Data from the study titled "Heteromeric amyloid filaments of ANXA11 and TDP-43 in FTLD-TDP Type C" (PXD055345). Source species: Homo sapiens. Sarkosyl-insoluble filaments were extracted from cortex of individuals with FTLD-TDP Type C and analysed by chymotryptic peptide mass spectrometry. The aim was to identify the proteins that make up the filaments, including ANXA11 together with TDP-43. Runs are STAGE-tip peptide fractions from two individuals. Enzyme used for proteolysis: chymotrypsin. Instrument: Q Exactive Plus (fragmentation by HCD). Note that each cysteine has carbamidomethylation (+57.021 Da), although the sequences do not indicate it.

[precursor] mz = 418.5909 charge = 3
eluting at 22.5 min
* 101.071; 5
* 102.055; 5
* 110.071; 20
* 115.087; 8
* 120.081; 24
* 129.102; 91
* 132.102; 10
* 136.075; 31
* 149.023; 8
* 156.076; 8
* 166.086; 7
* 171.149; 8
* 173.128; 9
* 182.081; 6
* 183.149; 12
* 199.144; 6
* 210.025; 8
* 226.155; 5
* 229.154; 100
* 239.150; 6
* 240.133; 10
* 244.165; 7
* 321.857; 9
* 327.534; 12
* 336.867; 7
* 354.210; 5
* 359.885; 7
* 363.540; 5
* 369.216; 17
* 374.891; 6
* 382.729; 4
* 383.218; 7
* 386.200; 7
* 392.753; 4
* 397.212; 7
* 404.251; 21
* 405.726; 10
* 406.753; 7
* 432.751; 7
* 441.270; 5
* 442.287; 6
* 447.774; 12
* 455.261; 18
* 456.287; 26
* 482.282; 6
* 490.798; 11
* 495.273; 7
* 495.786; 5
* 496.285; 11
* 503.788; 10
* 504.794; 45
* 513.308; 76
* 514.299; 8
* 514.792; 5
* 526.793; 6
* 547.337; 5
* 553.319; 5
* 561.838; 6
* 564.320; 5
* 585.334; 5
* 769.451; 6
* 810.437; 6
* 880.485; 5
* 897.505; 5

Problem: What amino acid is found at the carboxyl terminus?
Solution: Leucine or isoleucine, L/I.

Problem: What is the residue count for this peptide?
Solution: A total of 11 residues.

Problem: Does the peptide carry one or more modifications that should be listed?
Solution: The answer is no.

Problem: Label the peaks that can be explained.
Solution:
132.10  y1+
229.15  y2+
386.20  b3+
585.33  b5+
406.75  b7++
456.29  b8++
513.31  b9++
561.84  b10++
239.15  b2-H2O+
240.13  b2-NH3+
120.08  b2-H2O++
447.77  b8-NH3++
504.79  b9-NH3++
553.32  b10-NH3++
171.15  int. VV-CO
199.14  int. VV
101.07  Imm-Q
102.06  Imm-E

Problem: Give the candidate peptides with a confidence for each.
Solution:
1. KQEAKKVVNPL - 99%

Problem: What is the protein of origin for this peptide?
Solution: Large ribosomal subunit protein eL8 (RPL7A, P62424), residues 21 to 31.

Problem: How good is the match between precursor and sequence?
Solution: By calculation the m/z is 418.5907, which means an error of +0.4 ppm.

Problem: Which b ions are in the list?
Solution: b3, b5, b7, b8, b9 and b10.

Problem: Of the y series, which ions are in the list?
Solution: y1 and y2.